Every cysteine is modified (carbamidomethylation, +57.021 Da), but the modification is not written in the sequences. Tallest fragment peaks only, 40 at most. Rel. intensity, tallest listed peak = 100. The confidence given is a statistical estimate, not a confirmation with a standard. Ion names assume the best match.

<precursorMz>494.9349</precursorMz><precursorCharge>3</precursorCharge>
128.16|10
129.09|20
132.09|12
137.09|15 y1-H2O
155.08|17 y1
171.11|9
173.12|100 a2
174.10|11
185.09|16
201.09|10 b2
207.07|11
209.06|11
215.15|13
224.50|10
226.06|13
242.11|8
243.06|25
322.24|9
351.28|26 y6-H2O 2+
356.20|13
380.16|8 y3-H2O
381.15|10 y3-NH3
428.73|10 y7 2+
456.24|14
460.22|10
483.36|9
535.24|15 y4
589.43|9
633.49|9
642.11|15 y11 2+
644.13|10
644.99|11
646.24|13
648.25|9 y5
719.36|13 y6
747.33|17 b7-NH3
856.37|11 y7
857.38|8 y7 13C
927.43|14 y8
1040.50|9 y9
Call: TVNQLAHALHQDK[Label:13C(6)15N(2)], 0.99
Error: -0.1 ppm | Intensity explained: 53% | Bond coverage: 8 of 12 | Order not shown by the fragments: T1-V2, N3-Q4, H10-D12

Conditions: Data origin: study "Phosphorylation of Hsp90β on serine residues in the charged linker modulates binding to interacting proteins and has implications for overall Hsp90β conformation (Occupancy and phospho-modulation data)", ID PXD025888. Sample origin: Homo sapiens. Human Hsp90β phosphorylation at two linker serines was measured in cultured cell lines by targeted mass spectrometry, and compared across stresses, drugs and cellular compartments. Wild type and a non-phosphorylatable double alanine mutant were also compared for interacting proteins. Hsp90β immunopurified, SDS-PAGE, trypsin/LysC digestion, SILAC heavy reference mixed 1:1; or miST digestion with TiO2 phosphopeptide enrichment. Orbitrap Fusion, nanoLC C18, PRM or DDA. These spectra were measured on Orbitrap Fusion. Fragment masses are of low resolution, good to about 0.5 m/z.